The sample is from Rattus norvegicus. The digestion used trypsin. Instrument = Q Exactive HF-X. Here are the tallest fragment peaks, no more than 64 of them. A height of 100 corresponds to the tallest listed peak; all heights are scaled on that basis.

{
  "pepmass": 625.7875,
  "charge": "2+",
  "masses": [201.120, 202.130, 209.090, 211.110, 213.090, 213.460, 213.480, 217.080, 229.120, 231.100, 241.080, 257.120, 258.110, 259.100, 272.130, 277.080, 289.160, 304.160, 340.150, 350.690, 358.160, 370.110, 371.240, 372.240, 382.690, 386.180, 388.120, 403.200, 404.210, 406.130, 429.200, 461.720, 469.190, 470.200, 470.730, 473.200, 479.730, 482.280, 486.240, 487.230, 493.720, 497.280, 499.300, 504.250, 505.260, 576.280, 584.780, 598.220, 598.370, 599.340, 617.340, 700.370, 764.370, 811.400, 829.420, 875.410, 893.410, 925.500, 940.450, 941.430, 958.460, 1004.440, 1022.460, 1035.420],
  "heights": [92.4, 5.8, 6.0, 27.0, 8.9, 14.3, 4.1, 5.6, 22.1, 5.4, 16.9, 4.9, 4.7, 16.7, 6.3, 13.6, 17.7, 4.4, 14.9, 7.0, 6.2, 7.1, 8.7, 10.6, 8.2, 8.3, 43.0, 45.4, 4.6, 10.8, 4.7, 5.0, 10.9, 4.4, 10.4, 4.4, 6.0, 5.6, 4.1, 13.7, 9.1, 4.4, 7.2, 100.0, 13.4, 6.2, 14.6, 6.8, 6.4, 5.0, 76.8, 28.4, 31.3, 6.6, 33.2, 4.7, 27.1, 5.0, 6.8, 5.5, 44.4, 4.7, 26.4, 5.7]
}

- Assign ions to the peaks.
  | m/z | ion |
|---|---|
| 289.160 | y2+ |
| 403.200 | y3+ |
| 504.250 | y4+ |
| 617.340 | y5+ |
| 764.370 | y6+ |
| 382.690 | y6++ |
| 893.410 | y7+ |
| 1022.460 | y8+ |
| 229.120 | b2+ |
| 358.160 | b3+ |
| 272.130 | y2-NH3+ |
| 386.180 | y3-NH3+ |
| 486.240 | y4-H2O+ |
| 487.230 | y4-NH3+ |
| 700.370 | y6-CH4SO+ |
| 350.690 | y6-CH4SO++ |
| 829.420 | y7-CH4SO+ |
| 875.410 | y7-H2O+ |
| 958.460 | y8-CH4SO+ |
| 1004.440 | y8-H2O+ |
| 211.110 | b2-H2O+ |
| 340.150 | b3-H2O+ |
| 469.190 | b4-H2O+ |
| 201.120 | a2+ |
| 406.130 | EEM[Oxidation] internal |

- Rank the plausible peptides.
  1) EVEEM[Oxidation]LTNNR	0.99